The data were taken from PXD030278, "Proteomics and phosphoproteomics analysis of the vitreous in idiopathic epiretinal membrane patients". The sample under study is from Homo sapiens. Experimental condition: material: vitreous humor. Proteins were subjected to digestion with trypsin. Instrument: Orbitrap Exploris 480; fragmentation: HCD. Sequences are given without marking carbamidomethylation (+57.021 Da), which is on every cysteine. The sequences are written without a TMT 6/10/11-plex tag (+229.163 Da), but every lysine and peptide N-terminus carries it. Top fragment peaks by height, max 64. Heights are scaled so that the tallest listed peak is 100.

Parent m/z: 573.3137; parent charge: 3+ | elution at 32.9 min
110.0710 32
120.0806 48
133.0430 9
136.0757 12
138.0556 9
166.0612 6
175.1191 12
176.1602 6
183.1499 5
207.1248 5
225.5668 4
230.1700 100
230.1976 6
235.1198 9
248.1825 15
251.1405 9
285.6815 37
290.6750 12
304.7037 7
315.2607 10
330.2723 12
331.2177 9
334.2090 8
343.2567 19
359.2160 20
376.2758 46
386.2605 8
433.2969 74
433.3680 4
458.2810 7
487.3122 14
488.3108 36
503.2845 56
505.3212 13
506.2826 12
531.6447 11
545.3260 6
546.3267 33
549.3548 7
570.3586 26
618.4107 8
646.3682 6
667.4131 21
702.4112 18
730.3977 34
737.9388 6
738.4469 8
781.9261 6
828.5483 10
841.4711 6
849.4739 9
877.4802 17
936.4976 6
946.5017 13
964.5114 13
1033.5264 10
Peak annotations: 376.28 y1+ +K, 433.30 y2+ +G, 570.36 y3+ +H, 285.68 y3++, 667.41 y4+ +P, 334.21 y4++, 841.47 y6+ +SS, 359.22 b1+ +E, 506.28 b2+ +F, 730.40 b4+ +Q(-nh3)L, 877.48 b5+ +F, 964.51 b6+ +S, 946.50 b6-H2O+, 1033.53 b7-H2O+, 331.22 a1+, 849.47 a5+, 207.12 int. PH-CO, 235.12 int. PH, 110.07 imm(H), 120.08 imm(F), 230.17 cleaved tag
Candidate sequences: {"EFQ(-nh3)LFSSPHGK": 0.75, "something unlisted": 0.25}
Precursor neutral mass: 1716.919 Da